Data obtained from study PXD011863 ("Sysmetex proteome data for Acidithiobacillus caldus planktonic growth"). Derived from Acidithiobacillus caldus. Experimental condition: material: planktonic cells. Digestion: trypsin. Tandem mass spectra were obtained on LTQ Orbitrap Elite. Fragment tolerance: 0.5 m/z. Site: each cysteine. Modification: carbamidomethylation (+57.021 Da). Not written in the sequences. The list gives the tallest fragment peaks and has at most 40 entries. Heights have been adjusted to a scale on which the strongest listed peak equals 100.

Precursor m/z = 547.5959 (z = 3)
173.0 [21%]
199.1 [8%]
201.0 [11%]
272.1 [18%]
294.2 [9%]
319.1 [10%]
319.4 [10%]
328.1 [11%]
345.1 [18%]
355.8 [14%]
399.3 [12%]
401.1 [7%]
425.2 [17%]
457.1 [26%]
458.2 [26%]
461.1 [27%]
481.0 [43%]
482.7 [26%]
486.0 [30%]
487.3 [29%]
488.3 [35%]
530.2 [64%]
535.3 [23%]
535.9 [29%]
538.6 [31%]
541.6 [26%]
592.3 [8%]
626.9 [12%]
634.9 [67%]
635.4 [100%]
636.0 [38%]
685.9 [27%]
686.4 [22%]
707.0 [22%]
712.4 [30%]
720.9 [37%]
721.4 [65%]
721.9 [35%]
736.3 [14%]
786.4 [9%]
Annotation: y7++ at 425.2; y8++ +N at 482.7; y11++ +PAH at 634.9; y13++ +AT at 720.9; y13+++ at 481.0; b2+ +AE at 201.0; b3+ +A at 272.1; b9++ at 461.1; b10-H2O++ at 530.2; a2+ at 173.0
Leading candidate: AEATPAHNERTNSSR (98%)
Modified residues: none; Monoisotopic mass: 1639.7663 Da; Matched intensity: 31%; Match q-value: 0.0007; Protein's organism: Acidithiobacillus caldus; Neutral mass: 1639.766 Da